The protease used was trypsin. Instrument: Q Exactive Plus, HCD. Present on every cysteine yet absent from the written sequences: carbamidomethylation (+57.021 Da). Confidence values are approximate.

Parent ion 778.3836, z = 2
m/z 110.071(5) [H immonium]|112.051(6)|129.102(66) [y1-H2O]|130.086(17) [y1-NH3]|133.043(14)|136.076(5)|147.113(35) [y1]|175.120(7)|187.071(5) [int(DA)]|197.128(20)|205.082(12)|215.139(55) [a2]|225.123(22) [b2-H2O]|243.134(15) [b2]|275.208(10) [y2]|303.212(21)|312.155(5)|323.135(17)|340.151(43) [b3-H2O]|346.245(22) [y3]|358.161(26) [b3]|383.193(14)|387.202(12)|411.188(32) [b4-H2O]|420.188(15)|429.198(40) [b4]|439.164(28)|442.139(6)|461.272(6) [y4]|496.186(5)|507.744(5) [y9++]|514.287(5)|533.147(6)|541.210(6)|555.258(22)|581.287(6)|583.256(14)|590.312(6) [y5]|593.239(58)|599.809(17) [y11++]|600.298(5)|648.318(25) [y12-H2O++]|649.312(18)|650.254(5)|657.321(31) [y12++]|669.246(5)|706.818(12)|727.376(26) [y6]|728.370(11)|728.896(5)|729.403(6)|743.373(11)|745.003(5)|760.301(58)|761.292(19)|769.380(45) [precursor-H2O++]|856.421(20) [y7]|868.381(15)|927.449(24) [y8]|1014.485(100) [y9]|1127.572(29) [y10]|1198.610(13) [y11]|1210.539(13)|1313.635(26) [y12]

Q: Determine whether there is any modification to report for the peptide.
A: No, none.

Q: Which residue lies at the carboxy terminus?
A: Lysine (K)

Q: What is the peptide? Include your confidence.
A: ELDALSAEHEDAKK 0.99

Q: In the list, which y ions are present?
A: y1, y2, y3, y4, y5, y6, y7, y8, y9, y10, y11 and y12.

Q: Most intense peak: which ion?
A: m/z 1014.485 corresponds to y9, i.e. the last 9 residues (SAEHEDAKK), charge 1+.